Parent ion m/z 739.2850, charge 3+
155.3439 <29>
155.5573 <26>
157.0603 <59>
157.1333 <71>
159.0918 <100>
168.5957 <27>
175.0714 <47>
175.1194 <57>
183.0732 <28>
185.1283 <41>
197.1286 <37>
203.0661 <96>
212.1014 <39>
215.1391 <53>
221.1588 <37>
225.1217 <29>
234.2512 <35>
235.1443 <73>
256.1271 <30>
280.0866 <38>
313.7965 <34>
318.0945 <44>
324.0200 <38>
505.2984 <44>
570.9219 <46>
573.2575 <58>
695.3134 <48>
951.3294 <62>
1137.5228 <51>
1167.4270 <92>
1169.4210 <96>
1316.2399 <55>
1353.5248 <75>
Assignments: 175.1194 [y1] | 573.2575 [y4] | 1167.4270 [y9] | 1353.5248 [y10] | 203.0661 [b2] | 318.0945 [b3] | 175.0714 [a2] | 159.0918 [imm(W)]
Ranking:
  SDDSTTQGAWSEC[+57.0215]SMTHC[+57.0215]R - 90%
PTMs: carbamidomethylation on C13 and carbamidomethylation on C18; Theoretical neutral mass: 2214.8365 Da; Precursor error: -1.5 ppm; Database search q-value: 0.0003; Protein: E3 ubiquitin-protein ligase itt1 (MMYC01_200468, A0A175WH98); Position in protein: 686-704

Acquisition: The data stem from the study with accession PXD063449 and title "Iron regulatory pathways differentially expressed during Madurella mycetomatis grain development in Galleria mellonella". Sample origin: Madurella mycetomatis. Proteins were cut into peptides with trypsin. Fragment spectra were generated by HCD and measured on Q Exactive.